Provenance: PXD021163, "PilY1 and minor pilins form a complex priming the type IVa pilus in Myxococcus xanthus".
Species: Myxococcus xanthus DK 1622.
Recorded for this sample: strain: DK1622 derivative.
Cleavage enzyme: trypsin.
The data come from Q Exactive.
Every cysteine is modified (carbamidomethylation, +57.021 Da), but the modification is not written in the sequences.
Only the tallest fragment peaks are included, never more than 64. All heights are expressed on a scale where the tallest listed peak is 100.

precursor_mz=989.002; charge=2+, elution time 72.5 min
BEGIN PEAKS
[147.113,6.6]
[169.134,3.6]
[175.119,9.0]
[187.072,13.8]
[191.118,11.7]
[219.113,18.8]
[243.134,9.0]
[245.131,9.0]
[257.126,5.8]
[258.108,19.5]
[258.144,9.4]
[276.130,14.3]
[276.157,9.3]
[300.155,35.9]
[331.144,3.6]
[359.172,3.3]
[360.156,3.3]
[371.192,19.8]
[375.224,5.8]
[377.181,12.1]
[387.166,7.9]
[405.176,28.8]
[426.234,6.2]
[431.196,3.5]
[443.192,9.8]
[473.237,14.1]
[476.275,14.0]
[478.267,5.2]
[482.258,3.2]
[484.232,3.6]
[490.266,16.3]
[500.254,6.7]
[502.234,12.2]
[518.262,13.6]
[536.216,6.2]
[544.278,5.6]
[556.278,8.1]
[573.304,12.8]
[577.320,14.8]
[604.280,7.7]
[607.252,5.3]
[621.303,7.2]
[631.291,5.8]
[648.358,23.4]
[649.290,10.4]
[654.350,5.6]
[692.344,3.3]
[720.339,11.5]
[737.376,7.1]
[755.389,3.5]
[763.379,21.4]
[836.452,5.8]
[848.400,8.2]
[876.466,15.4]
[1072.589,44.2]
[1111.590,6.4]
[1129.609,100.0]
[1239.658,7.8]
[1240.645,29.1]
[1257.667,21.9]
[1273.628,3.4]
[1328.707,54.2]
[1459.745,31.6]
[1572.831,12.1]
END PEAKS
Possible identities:
  FAGELMAQGPVLDATTVEK (confidence 99%)
PTMs: none | Matched intensity: 80% | From protein: Twitching motility protein (MXAN_6705, Q1CXQ1) | Observed mass: 1975.989 Da | Order not shown by the fragments: F1-A2, G3-E4, P10-V11
Marked peaks: 147.113 [y1], 187.072 [internal-GE], 191.118 [a2], 219.113 [b2], 243.134 [internal-EL], 245.131 [internal-LM], 257.126 [internal-AQG], 258.108 [internal-AGE], 258.144 [y2-H2O], 276.157 [y2], 300.155 [internal-GEL], 331.144 [internal-MAQ], 371.192 [internal-AGEL], 375.224 [y3], 377.181 [a4], 387.166 [b4-H2O], 405.176 [b4], 431.196 [internal-GELM], 476.275 [y4], 490.266 [a5], 500.254 [b5-H2O], 518.262 [b5], 577.320 [y5], 631.291 [b6-H2O], 648.358 [y6], 692.344 [a7], 720.339 [b7], 763.379 [y7], 848.400 [b8], 876.466 [y8], 1072.589 [y10], 1111.590 [y11-H2O], 1129.609 [y11], 1239.658 [y12-H2O], 1240.645 [y12-NH3], 1257.667 [y12], 1328.707 [y13], 1459.745 [y14], 1572.831 [y15]